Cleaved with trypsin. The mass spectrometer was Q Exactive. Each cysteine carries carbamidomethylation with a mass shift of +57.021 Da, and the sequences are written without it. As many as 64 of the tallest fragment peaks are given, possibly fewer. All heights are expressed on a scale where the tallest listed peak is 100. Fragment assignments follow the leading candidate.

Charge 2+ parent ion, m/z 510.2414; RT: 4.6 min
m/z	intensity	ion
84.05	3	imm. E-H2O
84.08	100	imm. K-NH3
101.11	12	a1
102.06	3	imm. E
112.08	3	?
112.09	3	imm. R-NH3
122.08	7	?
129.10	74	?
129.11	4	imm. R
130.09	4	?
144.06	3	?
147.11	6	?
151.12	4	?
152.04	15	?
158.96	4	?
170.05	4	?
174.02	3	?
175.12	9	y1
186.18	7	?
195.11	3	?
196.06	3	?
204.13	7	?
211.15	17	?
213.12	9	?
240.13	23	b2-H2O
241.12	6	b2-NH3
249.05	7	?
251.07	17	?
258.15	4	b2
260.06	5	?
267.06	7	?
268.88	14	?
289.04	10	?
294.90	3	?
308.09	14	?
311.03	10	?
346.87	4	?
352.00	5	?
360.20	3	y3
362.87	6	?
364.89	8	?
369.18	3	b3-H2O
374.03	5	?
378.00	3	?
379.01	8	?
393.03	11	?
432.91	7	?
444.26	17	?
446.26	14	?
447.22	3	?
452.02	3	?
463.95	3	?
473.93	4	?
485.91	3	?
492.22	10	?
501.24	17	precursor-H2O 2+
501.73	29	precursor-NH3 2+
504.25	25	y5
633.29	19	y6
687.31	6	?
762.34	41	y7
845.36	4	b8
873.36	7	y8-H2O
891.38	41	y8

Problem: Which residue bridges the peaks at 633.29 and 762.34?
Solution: The difference is 129.05, which corresponds to glutamate (E), residue mass 129.04.

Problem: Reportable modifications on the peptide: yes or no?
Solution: No, none.

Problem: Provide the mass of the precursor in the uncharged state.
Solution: First m/z − 1.00728, then × 2: 1018.468 Da.

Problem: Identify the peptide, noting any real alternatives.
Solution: KEEEGSANR, probability 0.99